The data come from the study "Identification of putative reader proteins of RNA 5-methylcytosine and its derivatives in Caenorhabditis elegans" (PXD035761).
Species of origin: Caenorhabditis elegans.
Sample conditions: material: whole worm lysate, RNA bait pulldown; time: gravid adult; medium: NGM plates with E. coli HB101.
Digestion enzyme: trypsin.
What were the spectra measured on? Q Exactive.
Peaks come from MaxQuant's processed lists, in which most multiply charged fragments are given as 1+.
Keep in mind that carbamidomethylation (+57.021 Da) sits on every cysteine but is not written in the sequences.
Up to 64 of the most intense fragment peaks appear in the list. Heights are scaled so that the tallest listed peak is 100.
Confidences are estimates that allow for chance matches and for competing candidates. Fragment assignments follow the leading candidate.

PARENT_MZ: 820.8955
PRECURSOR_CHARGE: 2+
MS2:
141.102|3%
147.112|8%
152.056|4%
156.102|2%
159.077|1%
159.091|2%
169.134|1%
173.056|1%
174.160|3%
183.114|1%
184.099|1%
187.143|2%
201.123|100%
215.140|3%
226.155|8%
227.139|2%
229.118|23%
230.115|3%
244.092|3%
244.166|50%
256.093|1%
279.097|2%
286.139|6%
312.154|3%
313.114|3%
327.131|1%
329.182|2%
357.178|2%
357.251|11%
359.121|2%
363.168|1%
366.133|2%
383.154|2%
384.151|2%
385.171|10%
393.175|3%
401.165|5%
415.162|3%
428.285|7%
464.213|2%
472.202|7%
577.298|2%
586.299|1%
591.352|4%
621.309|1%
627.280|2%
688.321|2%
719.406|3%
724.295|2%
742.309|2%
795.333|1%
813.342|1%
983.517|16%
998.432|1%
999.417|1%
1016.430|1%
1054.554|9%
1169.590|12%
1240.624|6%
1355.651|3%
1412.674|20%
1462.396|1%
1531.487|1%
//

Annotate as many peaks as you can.
147.112: y1+, 244.166: y2+, 357.251: y3+, 428.285: y4+, 591.352: y5+, 719.406: y6+, 983.517: y8+, 1054.554: y9+, 1169.590: y10+, 1240.624: y11+, 1355.651: y12+, 1412.674: y13+, 229.118: b2+, 286.139: b3+, 401.165: b4+, 472.202: b5+, 226.155: y2-H2O+, 227.139: y2-NH3+, 383.154: b4-H2O+, 201.123: a2+, 173.056: internal GD, 230.115: internal TQ, 244.092: internal GDA, 357.178: internal IGDA, 359.121: internal GDAS(+27.99), 363.168: internal QYA, 393.175: internal YTQ, 464.213: internal AYTQ

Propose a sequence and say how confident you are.
DIGDAS(+27.99)AYTQYALPK
Assignment confidence: fairly confident

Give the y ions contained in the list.
y1, y2, y3, y4, y5, y6, y8, y9, y10, y11, y12 and y13.